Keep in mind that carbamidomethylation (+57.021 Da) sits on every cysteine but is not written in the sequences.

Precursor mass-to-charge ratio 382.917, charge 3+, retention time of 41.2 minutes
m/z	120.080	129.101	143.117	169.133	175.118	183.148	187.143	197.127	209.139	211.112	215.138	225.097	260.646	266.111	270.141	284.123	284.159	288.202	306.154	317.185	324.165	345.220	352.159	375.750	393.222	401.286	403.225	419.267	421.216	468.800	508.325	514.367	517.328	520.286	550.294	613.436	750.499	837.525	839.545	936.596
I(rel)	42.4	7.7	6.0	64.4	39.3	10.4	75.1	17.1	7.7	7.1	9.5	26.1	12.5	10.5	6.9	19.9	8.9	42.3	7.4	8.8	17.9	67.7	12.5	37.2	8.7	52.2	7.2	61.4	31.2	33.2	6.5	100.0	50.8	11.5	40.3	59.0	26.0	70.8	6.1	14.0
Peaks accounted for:
y1	175.118
y2	288.202
y3	401.286
y4	514.367
y5	613.436
y6	750.499
y6^2+	375.750
y7	837.525
y7^2+	419.267
y8	936.596
y8^2+	468.800
y9^2+	517.328
y9^3+	345.220
b6^2+	317.185
y9-H2O^2+	508.325
a2	183.148
PV-CO internal	169.133
PV internal	197.127
SH internal	225.097
PVS internal	284.159
VSH-H2O internal	306.154
VSH internal	324.165
PVSH internal	421.216
PVSHV internal	520.286
Best match: LPVSHVLLLR
Probability correct: 0.99
Also possible: none in contention
Modified residues: none | Elemental formula: C54H95N15O12 | Matched intensity: 76% | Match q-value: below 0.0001 | Protein match: Rho-GAP domain-containing protein (srgp-1, Q19370) | Precursor neutral mass: 1145.729 Da | Stretches of unproven order: none

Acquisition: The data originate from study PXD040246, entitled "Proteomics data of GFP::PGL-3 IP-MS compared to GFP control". The analysed material came from Caenorhabditis elegans. The sample: material: embryos; treatment: heat stress (26 °C); extract: GFP-Trap immunoprecipitation. The digest was prepared with trypsin. The instrument was Orbitrap Exploris 480, and the fragmentation method was HCD.